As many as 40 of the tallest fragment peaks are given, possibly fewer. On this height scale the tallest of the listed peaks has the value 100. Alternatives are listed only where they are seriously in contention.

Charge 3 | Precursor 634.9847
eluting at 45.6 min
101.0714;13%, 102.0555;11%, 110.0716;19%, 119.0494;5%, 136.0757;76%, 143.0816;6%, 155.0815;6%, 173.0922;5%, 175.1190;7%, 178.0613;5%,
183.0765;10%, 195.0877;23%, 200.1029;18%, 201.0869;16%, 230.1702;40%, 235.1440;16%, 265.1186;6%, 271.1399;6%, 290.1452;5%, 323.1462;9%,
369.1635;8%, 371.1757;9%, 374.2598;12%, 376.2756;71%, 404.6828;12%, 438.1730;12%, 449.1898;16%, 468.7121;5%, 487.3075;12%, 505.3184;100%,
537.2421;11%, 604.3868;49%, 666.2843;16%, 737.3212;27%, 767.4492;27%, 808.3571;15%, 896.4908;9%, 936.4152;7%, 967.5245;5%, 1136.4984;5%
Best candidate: GHQDVEAAQAEYVEK(tmt)
P(correct): 99%
Also possible: none found
Modifications: a TMT 6/10/11-plex tag on K15
Chemical formula: C79[13C]4H128N21[15N]O29
Calculated mass: 1901.9322 Da
Precursor error: +0.0 ppm
Intensity explained: 88%
Bonds covered: 13 of 14
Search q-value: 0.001
From protein: Propionyl-CoA carboxylase beta chain, mitochondrial (Pccb, Q99MN9)
Observed mass: 1901.932 Da
Ion assignments: y1 376.2756 | y2 505.3184 | y3 604.3868 | y4 767.4492 | y5 896.4908 | y6 967.5245 | b2 195.0877 | b3 323.1462 | b4 438.1730 | b5 537.2421 | b6 666.2843 | b7 737.3212 | b7++ 369.1635 | b8 808.3571 | b8++ 404.6828 | b9 936.4152 | b9++ 468.7121 | b11 1136.4984 | y2-H2O 487.3075 | int. AA 143.0816 | int. EA-CO 173.0922 | int. EA-H2O 183.0765 | int. AQ 200.1029 | int. EA 201.0869 | int. AAQ 271.1399 | imm(Q) 101.0714 | imm(E) 102.0555 | imm(H) 110.0716 | imm(Y) 136.0757 | whole tag 230.1702

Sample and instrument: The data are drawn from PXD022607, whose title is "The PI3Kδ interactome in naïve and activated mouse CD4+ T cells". Taxonomy: Mus musculus. Experimental condition: material: CD4+ T cell blasts; extract: streptavidin affinity purification; mixed: p110δ-AviTag vs control pull-down, unstimulated vs TCR-stimulated. Peptides were produced with trypsin as the protease. MS/MS on Q Exactive Plus, fragmentation by HCD.